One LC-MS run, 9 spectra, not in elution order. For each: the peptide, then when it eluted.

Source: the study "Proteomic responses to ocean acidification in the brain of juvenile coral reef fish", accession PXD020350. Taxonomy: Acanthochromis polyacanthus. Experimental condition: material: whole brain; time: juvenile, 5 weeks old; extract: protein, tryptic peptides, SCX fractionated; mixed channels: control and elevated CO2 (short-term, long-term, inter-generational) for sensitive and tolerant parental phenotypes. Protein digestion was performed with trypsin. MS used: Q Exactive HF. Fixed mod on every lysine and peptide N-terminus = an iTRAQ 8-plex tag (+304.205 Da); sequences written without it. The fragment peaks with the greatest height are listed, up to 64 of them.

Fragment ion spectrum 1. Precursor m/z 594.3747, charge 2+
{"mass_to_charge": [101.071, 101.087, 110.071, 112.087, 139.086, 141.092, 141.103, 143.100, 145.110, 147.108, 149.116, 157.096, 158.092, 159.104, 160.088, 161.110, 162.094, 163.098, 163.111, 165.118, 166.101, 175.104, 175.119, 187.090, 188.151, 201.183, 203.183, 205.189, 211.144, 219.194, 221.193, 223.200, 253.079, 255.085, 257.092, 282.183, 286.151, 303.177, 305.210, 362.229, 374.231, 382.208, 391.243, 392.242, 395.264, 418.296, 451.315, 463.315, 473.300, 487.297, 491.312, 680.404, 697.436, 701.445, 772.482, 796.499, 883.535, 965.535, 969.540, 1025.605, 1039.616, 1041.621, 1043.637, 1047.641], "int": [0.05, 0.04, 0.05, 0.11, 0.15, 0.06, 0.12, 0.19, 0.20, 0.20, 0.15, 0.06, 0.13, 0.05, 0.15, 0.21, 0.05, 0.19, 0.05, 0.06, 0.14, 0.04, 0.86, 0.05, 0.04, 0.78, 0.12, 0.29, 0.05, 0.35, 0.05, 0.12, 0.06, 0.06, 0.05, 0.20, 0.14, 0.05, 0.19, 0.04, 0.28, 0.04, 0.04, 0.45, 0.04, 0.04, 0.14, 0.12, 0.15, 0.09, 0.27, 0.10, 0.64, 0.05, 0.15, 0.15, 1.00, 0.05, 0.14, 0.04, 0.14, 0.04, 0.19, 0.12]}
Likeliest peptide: SVPLALQR
Match probability: 0.99
Runners-up: none found
Interpreted peaks: Imm-Q = 101.07, Imm-R-NH3 = 112.09, y_1-NH3 = 158.09, y_1 = 175.12, y_2-NH3 = 286.15, y_2 = 303.18, tag ion = 305.21, b_1 = 392.24, internal PLAL = 395.26, a_2 = 463.32, b_2-H2O = 473.30, y_4 = 487.30, b_2 = 491.31, y_6-NH3 = 680.40, y_6 = 697.44, b_4 = 701.45, b_5 = 772.48, y_7 = 796.50
RT (min): 20.1

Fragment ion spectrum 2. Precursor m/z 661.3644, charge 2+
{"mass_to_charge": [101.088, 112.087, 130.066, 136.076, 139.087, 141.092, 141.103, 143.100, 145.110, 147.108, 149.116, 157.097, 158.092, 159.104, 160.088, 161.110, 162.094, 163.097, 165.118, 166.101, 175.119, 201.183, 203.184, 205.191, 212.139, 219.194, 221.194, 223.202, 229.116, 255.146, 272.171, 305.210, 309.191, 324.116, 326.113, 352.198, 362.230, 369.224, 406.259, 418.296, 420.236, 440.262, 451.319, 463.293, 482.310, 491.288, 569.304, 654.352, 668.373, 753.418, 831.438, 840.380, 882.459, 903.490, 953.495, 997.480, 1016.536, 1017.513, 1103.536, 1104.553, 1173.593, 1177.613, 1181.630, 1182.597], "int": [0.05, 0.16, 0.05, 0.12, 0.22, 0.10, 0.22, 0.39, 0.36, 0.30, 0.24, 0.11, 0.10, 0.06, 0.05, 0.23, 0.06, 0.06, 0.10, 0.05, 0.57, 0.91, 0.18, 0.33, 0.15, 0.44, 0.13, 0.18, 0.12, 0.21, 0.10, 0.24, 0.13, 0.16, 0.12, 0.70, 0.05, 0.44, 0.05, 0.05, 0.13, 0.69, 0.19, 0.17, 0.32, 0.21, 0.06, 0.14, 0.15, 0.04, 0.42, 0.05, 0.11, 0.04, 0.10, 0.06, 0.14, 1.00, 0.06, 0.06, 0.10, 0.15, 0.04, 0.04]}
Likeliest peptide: WYVEAPPR
Match probability: 0.99
Runners-up: none found
Interpreted peaks: Imm-R-NH3 = 112.09, Imm-Y = 136.08, y_1-NH3 = 158.09, y_1 = 175.12, y_2-NH3 = 255.15, y_2 = 272.17, tag ion = 305.21, y_3-NH3 = 352.20, y_3 = 369.22, y_4 = 440.26, a_1 = 463.29, b_1 = 491.29, y_5 = 569.30, b_2 = 654.35, y_6 = 668.37, b_3 = 753.42, y_7 = 831.44, b_4 = 882.46, b_5 = 953.50
RT (min): 22.9

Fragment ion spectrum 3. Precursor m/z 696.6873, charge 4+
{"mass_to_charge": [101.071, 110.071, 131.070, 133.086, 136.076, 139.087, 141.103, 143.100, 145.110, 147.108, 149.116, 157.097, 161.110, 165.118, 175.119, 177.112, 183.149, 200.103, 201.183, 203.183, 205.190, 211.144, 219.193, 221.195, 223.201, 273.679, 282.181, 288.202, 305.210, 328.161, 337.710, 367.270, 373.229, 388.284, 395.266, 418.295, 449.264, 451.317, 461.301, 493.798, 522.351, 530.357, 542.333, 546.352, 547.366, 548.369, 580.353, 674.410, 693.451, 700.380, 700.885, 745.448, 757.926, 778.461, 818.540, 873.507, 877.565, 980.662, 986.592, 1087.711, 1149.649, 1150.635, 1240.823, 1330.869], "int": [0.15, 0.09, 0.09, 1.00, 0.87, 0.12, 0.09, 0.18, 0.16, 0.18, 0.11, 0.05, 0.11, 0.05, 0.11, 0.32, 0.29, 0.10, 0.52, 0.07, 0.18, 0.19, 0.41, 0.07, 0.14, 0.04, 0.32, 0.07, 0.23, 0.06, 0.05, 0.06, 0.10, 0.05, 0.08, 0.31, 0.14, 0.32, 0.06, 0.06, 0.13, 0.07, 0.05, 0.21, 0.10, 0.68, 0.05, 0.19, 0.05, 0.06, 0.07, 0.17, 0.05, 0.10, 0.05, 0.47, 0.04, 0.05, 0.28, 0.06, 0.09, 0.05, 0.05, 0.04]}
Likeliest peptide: LQQAQLYPIAIFIKPK
Match probability: 0.99
Runners-up: none found
Interpreted peaks: Imm-Q = 101.07, Imm-Y = 136.08, internal PIA = 282.18, tag ion = 305.21, internal QQA = 328.16, internal PIAI = 395.27, b_1 = 418.30, y_1 = 451.32, y_2-H2O = 530.36, internal PIAIF = 542.33, b_2 = 546.35, y_2 = 548.37, b_3 = 674.41, b_4 = 745.45, b_5 = 873.51, y_3 = 980.66, b_6 = 986.59, b_7 = 1149.65, y_5 = 1240.82
RT (min): 35.1

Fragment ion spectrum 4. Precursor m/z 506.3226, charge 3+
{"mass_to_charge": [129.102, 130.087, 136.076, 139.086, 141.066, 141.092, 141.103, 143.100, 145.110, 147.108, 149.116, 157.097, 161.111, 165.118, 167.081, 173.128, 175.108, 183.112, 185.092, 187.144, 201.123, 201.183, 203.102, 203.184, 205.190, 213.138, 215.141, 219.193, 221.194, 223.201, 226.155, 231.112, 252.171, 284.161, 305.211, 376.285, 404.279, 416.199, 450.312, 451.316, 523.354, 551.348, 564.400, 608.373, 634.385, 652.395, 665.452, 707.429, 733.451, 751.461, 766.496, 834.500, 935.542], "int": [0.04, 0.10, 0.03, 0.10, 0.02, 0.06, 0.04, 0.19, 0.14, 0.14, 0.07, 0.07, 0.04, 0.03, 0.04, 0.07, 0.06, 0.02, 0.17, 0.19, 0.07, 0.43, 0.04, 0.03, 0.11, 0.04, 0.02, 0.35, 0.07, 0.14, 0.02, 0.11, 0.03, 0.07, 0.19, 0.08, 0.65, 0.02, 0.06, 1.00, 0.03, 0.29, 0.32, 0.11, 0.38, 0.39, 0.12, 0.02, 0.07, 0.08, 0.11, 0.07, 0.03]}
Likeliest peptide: VFTVTTIK
Match probability: 0.99
Runners-up: none found
Interpreted peaks: internal TV-CO = 173.13, internal TT-CO = 175.11, internal TV-H2O = 183.11, internal TT-H2O = 185.09, internal TV = 201.12, internal TT = 203.10, tag ion = 305.21, a_1 = 376.29, b_1 = 404.28, y_1 = 451.32, a_2 = 523.35, b_2 = 551.35, y_2 = 564.40, b_3-H2O = 634.39, b_3 = 652.40, y_3 = 665.45, b_4-H2O = 733.45, b_4 = 751.46, y_4 = 766.50, b_5-H2O = 834.50, b_6-H2O = 935.54
RT (min): 26.8

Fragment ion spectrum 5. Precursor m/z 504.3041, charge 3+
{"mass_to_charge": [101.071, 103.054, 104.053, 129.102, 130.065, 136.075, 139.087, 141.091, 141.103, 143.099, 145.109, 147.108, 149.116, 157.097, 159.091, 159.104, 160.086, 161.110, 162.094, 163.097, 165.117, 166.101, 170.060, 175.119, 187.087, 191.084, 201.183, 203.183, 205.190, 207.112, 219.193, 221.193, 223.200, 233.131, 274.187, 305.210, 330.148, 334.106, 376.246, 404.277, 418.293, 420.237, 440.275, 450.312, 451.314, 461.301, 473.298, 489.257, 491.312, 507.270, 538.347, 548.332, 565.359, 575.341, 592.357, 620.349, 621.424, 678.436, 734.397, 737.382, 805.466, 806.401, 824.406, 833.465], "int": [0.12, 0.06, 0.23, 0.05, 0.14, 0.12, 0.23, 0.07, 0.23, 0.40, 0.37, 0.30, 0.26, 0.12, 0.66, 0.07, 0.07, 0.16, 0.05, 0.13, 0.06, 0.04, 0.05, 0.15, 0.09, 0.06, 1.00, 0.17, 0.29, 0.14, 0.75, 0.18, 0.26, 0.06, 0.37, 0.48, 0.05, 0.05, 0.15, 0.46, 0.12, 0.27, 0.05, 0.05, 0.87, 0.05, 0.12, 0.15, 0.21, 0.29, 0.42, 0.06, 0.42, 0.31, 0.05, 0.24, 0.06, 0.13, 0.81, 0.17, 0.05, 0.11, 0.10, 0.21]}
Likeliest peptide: DSLNVLNK
Match probability: 0.99
Runners-up: none found
Interpreted peaks: tag ion = 305.21, b_1 = 420.24, y_1 = 451.31, b_2-H2O = 489.26, b_2 = 507.27, y_2-NH3 = 548.33, y_2 = 565.36, a_3 = 592.36, b_3 = 620.35, y_3 = 678.44, b_4 = 734.40, a_5 = 805.47, b_5 = 833.47
RT (min): 21.7

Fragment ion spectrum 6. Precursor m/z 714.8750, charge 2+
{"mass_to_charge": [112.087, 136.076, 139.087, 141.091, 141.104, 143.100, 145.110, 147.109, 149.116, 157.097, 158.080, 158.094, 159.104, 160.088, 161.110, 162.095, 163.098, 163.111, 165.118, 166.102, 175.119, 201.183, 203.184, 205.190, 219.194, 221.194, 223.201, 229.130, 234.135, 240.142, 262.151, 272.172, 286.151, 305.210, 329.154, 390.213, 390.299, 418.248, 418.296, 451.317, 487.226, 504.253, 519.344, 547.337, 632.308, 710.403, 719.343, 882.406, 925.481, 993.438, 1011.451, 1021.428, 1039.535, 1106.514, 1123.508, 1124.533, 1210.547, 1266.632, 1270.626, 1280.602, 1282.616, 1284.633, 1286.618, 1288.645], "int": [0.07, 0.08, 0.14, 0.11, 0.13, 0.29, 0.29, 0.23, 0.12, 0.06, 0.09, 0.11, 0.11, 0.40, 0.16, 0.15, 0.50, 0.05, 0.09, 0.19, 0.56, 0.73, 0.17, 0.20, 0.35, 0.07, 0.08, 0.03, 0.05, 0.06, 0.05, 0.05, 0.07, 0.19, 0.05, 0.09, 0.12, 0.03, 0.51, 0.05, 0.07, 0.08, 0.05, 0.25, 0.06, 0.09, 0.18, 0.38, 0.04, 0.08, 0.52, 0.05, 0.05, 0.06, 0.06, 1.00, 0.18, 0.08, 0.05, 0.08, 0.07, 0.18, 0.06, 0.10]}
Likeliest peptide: LEYSQNSGAR
Match probability: 0.99
Runners-up: none found
Interpreted peaks: Imm-R-NH3 = 112.09, Imm-Y = 136.08, y_1-NH3 = 158.09, y_1 = 175.12, y_2-NH3 = 229.13, y_3-NH3 = 286.15, y_4 = 390.21, a_1 = 390.30, b_1 = 418.30, y_5-NH3 = 487.23, y_5 = 504.25, a_2 = 519.34, b_2 = 547.34, y_6 = 632.31, b_3 = 710.40, y_7 = 719.34, y_8 = 882.41, y_9-H2O = 993.44, y_9 = 1011.45, b_6 = 1039.54
RT (min): 13.5

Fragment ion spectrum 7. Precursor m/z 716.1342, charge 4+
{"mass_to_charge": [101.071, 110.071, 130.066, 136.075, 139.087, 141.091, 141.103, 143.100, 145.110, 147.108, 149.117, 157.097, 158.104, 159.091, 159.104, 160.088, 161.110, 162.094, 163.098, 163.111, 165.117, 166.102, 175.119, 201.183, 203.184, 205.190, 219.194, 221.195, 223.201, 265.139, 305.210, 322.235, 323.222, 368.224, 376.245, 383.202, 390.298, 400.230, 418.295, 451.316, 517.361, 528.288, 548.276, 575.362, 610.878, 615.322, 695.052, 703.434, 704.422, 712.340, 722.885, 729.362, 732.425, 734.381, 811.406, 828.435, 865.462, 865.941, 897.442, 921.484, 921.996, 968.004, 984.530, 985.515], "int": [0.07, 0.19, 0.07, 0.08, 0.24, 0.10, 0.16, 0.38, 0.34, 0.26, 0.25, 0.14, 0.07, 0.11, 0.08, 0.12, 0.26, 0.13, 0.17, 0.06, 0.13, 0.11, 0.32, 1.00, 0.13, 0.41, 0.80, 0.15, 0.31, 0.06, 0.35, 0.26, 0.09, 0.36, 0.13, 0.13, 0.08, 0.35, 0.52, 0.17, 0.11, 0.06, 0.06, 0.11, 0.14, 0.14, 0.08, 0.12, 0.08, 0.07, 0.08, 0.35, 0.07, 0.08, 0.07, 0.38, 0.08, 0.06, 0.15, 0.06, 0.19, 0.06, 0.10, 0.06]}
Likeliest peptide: IKGGGQAWGGNQDGVVNSQPGAR
Match probability: 0.99
Runners-up: none found
Interpreted peaks: Imm-Q = 101.07, Imm-W = 159.09, y_1 = 175.12, tag ion = 305.21, y_4-NH3 = 383.20, a_1 = 390.30, y_4 = 400.23, b_1 = 418.30, y_5 = 528.29, b_6++ = 575.36, b_7++ = 610.88, y_6 = 615.32, y_7-NH3 = 712.34, y_7 = 729.36, b_9++ = 732.43, y_8-NH3 = 811.41, y_8 = 828.44, b_14++ = 968.00, y_10 = 984.53
RT (min): 18.5

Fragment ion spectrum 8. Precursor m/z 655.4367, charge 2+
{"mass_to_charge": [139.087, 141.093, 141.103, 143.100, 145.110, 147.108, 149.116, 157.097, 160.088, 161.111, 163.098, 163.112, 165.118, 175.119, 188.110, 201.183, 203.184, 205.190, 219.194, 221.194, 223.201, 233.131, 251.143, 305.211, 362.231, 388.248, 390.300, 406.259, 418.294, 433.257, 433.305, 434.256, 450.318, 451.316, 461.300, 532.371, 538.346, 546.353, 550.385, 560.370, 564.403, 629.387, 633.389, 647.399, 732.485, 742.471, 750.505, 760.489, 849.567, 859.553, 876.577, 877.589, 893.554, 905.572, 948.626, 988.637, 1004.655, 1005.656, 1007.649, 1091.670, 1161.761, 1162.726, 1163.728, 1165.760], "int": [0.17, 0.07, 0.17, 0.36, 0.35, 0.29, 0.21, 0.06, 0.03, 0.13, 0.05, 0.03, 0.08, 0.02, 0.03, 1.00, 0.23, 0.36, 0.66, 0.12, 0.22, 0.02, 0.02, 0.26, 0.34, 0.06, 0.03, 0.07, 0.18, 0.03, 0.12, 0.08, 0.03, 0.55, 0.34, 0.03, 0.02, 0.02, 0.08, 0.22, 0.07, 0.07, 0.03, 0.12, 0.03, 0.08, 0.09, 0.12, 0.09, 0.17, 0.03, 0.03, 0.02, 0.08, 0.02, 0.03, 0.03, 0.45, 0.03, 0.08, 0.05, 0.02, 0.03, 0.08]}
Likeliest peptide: GVVSLVK
Match probability: 0.99
Runners-up: none found
Interpreted peaks: tag ion = 305.21, b_1 = 362.23, a_2 = 433.31, y_1 = 451.32, b_2 = 461.30, a_3 = 532.37, y_2 = 550.39, b_3 = 560.37, b_4-H2O = 629.39, b_4 = 647.40, y_4-H2O = 732.49, b_5-H2O = 742.47, y_4 = 750.51, b_5 = 760.49, y_5 = 849.57, b_6 = 859.55, y_6 = 948.63
RT (min): 21.5

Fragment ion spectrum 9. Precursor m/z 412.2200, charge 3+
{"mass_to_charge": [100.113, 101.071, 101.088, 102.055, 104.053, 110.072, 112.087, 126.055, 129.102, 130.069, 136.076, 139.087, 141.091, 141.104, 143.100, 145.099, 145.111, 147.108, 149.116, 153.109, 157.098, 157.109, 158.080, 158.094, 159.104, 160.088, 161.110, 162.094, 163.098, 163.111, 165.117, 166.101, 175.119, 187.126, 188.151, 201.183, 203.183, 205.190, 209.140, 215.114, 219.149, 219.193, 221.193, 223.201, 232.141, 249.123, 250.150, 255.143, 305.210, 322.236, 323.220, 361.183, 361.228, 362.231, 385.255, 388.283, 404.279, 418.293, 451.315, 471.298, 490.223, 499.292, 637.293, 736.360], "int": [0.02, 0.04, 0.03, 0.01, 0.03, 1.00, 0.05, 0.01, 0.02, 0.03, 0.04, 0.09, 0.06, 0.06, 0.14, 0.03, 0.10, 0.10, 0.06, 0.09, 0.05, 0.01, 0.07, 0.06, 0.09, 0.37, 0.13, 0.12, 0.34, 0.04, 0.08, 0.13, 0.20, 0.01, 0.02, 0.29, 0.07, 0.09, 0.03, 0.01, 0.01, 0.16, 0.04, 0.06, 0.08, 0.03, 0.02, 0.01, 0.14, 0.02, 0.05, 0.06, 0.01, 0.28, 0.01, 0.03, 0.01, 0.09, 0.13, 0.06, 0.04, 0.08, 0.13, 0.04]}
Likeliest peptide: GHVFEEGR
Match probability: 0.99
Runners-up: none found
Interpreted peaks: Imm-E = 102.06, Imm-H = 110.07, Imm-R-NH3 = 112.09, y_1-H2O = 157.11, y_1-NH3 = 158.09, y_1 = 175.12, y_2-NH3 = 215.11, y_2 = 232.14, b_2++ = 250.15, tag ion = 305.21, y_3 = 361.18, b_1 = 362.23, a_2 = 471.30, y_4 = 490.22, b_2 = 499.29, y_5 = 637.29, y_6 = 736.36
RT (min): 9.1